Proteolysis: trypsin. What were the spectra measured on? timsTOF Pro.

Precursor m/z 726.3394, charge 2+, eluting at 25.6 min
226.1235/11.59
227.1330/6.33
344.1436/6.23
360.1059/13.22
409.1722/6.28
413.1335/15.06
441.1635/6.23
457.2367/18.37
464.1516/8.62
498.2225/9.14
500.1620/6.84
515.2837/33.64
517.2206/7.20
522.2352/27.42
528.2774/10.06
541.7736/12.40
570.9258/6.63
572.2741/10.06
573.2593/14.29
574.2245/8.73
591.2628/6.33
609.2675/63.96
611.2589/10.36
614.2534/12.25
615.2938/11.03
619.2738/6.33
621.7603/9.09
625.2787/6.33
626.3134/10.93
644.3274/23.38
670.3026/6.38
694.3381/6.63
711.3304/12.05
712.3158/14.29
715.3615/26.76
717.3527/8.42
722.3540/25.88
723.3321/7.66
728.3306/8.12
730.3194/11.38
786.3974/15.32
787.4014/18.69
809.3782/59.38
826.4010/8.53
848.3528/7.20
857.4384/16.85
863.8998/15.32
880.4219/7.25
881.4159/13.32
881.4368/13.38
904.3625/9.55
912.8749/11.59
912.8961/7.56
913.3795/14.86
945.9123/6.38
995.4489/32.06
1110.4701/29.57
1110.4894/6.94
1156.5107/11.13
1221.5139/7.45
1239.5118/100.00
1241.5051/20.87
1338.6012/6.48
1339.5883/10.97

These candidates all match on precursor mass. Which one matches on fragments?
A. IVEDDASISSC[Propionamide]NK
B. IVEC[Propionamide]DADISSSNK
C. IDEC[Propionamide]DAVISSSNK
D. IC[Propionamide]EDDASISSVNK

Select A (IVEDDASISSC[Propionamide]NK). Count the b and y ions that match: 12 for A, 3 for B, 1 for C and 1 for D.

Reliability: confident
Fragment ions:
mz,ion
522.2352,y4
609.2675,y5
722.3540,y6
809.3782,y7
880.4219,y8
995.4489,y9
498.2225,y9^2
1110.4701,y10
1239.5118,y11
1338.6012,y12
457.2367,b4
730.3194,b7
591.2628,y5-H2O
1221.5139,y11-H2O
611.2589,y11-H2O^2
625.2787,b6-H2O
712.3158,b7-H2O
344.1436,int. VED
360.1059,int. EDD